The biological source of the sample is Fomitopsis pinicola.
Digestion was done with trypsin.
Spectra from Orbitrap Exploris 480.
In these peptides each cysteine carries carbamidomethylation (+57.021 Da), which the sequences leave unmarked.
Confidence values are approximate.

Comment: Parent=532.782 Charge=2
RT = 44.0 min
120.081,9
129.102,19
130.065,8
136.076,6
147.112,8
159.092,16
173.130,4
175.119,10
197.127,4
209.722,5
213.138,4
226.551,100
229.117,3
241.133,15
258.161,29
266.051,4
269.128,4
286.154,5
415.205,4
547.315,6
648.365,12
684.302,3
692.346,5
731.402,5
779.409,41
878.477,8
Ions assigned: 175.12 (y1 +R), 547.32 (y5), 648.37 (y6 +T), 779.41 (y7 +M), 878.48 (y8 +V), 286.15 (b2 +WV), 258.16 (a2), 159.09 (imm W)
Proposed peptides: {"WVMTTATVR": "99%"}
Mods: none
Share of listed intensity explained: 38%
Measured neutral mass: 1063.549 Da